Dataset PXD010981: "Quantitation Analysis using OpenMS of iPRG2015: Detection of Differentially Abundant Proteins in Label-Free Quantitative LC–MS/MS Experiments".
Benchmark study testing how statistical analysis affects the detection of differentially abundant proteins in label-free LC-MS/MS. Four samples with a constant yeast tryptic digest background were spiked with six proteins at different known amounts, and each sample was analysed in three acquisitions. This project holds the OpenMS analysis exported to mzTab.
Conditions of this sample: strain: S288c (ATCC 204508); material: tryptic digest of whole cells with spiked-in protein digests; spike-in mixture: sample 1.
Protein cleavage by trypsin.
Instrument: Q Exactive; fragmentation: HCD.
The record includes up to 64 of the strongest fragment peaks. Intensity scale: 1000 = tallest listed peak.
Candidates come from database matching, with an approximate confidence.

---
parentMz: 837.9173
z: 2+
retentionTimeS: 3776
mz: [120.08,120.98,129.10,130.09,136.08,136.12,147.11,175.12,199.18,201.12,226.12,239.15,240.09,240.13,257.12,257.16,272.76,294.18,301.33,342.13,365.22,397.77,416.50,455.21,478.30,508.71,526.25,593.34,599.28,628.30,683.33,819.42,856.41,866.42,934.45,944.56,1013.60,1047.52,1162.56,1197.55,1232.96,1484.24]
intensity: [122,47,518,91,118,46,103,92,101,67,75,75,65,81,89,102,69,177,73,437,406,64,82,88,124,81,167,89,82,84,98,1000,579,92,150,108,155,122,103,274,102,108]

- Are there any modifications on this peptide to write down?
  No modification to report.

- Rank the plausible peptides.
  KQQQDLDPEDIAFK
Est. probability: 0.99
Close rivals: none close

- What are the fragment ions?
  * 120.08 = imm F
* 129.10 = y1-H2O
* 130.09 = y1-NH3
* 147.11 = y1
* 239.15 = b2-H2O
* 240.13 = b2-NH3
* 257.12 = internal QQ
* 257.16 = b2
* 294.18 = y2
* 342.13 = internal DPE
* 365.22 = y3
* 455.21 = internal LDPE
* 478.30 = y4
* 526.25 = internal PEDIA
* 599.28 = b10 2+
* 628.30 = b5
* 819.42 = y7
* 856.41 = b7
* 934.45 = y8
* 1047.52 = y9
* 1162.56 = y10
* 1197.55 = b10